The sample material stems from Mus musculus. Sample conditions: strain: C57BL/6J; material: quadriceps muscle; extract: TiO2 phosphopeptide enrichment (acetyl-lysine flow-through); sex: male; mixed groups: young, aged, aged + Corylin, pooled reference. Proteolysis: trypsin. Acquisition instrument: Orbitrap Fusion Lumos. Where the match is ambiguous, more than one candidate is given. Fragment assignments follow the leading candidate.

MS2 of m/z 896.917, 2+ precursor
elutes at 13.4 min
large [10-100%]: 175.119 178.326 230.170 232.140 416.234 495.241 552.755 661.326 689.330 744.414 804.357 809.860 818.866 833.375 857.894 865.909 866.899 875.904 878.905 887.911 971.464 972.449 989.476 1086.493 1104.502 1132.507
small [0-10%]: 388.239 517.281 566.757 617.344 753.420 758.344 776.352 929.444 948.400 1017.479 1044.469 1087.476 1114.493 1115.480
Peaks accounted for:
  175.119 y1
  232.140 y2
  661.326 y7
  776.352 y8
  989.476 y10
  495.241 y10²⁺
  1104.502 y11
  552.755 y11²⁺
  416.234 b2
  517.281 b3
  689.330 b5
  804.357 b6
  1017.479 b8
  1132.507 b9
  566.757 b9²⁺
  809.860 b15²⁺
  758.344 y8-H2O
  971.464 y10-H2O
  972.449 y10-NH3
  1086.493 y11-H2O
  1087.476 y11-NH3
  1114.493 b9-H2O
  1115.480 b9-NH3
  388.239 a2
  887.911 precursor-H2O²⁺
  230.170 tag ion
Hits: {"[+229.1629]-GETGDDGRDGVGSEGR": 0.99}
Modifications: a TMT 6/10/11-plex tag on the N-terminus | Explained intensity: 70% | Bond coverage: 8 of 15 | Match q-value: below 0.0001 | Protein: Collagen alpha-3(VI) chain (Col6a3, E9PWQ3)